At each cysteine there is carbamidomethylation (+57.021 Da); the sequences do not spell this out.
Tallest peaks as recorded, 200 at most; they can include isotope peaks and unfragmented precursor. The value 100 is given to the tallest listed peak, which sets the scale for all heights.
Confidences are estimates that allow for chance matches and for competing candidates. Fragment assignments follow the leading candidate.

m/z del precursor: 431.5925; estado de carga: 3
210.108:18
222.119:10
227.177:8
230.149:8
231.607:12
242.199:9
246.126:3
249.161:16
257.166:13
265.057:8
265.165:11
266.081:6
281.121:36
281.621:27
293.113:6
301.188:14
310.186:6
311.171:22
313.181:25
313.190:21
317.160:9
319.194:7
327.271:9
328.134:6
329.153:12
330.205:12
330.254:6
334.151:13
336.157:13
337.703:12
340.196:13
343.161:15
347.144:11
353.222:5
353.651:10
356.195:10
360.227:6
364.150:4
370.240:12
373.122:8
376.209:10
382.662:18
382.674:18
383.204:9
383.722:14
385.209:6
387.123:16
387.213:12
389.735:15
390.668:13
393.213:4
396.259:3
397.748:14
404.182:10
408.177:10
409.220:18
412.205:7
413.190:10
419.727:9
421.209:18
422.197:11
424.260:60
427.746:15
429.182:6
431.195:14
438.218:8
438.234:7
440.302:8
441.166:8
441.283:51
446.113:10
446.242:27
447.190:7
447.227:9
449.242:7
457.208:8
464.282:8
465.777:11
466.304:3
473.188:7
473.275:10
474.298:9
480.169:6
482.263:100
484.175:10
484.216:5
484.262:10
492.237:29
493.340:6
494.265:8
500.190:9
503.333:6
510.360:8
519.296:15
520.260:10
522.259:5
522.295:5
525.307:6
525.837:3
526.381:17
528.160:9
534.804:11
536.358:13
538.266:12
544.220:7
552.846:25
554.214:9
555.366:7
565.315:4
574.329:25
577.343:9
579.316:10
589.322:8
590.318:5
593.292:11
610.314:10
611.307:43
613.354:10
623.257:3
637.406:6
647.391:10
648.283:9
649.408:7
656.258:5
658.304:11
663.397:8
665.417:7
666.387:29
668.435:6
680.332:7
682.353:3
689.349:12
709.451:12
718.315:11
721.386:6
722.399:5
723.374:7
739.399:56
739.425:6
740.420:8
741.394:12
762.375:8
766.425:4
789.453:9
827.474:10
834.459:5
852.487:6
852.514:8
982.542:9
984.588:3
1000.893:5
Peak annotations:
- y4, 482.263
- y5 +E, 611.307
- y6 +K, 739.399
- y7 +I, 852.487
- b4, 441.283
- y2-H2O, 230.149
- y3-H2O, 301.188
- y5-H2O, 593.292
- y6-H2O, 721.386
- y10-NH3^2, 574.329
- b3-H2O, 310.186
- b3-NH3, 311.171
- b4-NH3, 424.260
- b5-H2O, 536.358
- b7-NH3^2, 397.748
- b10-NH3^2, 565.315
- QAL internal, 313.190
- YAT internal, 336.157
- EYA internal, 364.150
- KEY internal, 421.209
Top candidate: KQALIKEYATK, confident
Monoisotopic mass: 1291.7500 Da
Error: +4.4 ppm
Bond coverage: 4 of 10
Protein match: Small ribosomal subunit protein uS15 (rpsO, P0C0Z5)
Species: Brucella abortus

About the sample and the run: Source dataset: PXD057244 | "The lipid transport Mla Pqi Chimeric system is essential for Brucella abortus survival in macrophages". Species of origin: Brucella abortus. Sample conditions: material: cell lysate; extract: Strep-tag affinity pull-down of MpcA (MagStrep XT beads). The digestion used trypsin. Acquisition was done on timsTOF Pro.